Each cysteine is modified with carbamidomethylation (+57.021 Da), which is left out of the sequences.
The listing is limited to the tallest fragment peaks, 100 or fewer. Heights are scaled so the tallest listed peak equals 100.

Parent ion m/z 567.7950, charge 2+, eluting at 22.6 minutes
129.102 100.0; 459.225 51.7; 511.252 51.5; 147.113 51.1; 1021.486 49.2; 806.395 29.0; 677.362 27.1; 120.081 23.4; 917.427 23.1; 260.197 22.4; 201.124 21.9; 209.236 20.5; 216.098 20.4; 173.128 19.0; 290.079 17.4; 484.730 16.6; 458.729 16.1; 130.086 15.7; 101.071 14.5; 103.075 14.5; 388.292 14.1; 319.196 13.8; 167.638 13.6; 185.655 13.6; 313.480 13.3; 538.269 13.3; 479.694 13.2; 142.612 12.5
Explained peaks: 129.102 [y1-H2O], 459.225 [y7-NH3++], 511.252 [y8++], 147.113 [y1], 1021.486 [y8], 806.395 [y6], 677.362 [y5], 917.427 [y7-NH3], 260.197 [y2], 201.124 [b2], 216.098 [int. SQ], 173.128 [a2], 290.079 [int. EC], 458.729 [y7-H2O++], 130.086 [y1-NH3], 101.071 [Q immonium], 388.292 [y3]
What it could be:
* LSQECEKLK (confidence 99%)
Molecular formula: C47H83N13O17S; Mass error: +0.3 ppm; Species: Homo sapiens; Precursor neutral mass: 1133.575 Da; Order not fixed by the main ion series: C5-E6

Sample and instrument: Taxon: Homo sapiens. Conditions of this sample: run type: fraction series; material: kidney cortex biopsy, pooled; fraction: gel slice 07. Protein cleavage by trypsin. What were the spectra measured on? Q Exactive HF.